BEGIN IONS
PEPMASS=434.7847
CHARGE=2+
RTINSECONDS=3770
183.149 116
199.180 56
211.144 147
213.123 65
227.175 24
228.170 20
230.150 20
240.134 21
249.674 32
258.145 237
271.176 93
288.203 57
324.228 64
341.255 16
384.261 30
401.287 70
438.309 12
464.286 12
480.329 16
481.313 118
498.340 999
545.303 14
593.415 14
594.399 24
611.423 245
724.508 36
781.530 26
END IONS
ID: SGLLPLLR
Probability: 99%
Modified residues: none
Formula: C40H73N11O10
Error: +0.8 ppm
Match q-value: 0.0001
Species: Leishmania mexicana
Precursor neutral mass: 867.555 Da
Assignments: 183.149: internal LP-CO; 199.180: internal LL-CO; 211.144: internal LP; 227.175: internal LL; 230.150: a3; 240.134: b3-H2O; 249.674: y4^2; 258.145: b3; 271.176: y2-NH3; 288.203: y2; 324.228: internal LLP; 384.261: y3-NH3; 401.287: y3; 480.329: y4-H2O; 481.313: y4-NH3; 498.340: y4; 594.399: y5-NH3; 611.423: y5; 724.508: y6; 781.530: y7

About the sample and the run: The analysed material came from Leishmania mexicana MHOM/GT/2001/U1103. Peptides were generated by digestion with trypsin. The mass spectrometer used was Q Exactive, with HCD as the fragmentation method.